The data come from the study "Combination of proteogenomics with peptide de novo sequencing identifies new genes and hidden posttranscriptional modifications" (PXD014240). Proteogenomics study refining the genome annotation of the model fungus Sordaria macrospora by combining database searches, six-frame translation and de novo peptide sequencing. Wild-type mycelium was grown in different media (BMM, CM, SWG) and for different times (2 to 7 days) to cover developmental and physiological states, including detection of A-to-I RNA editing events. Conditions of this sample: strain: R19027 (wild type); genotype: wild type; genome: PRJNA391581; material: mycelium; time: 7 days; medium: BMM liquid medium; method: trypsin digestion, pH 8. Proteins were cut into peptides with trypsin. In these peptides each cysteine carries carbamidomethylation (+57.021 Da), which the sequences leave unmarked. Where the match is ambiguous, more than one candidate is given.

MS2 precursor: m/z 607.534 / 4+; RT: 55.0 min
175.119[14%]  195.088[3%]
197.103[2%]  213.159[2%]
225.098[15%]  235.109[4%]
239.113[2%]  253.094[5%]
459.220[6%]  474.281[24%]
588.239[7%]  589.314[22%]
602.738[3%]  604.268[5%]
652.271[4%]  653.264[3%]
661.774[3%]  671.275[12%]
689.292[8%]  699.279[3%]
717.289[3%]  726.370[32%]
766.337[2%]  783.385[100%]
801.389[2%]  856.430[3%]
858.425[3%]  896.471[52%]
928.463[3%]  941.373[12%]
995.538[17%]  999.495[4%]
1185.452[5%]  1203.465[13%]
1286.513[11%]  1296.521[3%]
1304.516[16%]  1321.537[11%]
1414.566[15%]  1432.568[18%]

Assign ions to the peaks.
175.12,y1 +R
474.28,y3 +WL
589.31,y4 +D
726.37,y5 +H
783.39,y6 +G
896.47,y7 +L
995.54,y8 +V
801.39,y13²⁺
225.10,b2 +HS
588.24,b5 +SFE
689.29,b6 +T
941.37,b8 +HD
1203.47,b10 +FD
1304.52,b11 +T
1432.57,b12 +Q
766.34,b13²⁺ +V
671.28,b6-H2O
1185.45,b10-H2O
1286.51,b11-H2O
1414.57,b12-H2O
197.10,a2
195.09,internal-GH
213.16,internal-VL
235.11,internal-SF
239.11,internal-TH
253.09,internal-HD

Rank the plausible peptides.
HSSFETHDFDTQVLGHDWLR, probability 99%

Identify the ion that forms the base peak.
Assignment for m/z 783.385: y6, i.e. the last 6 residues (GHDWLR), charge 1+.

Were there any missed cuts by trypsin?
No missed cleavages.

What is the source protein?
VOC domain-containing protein (SMACR_03010, A0A8S8ZFN0), residues 239 to 258.

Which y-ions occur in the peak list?
y1, y3, y4, y5, y6, y7, y8 and y13.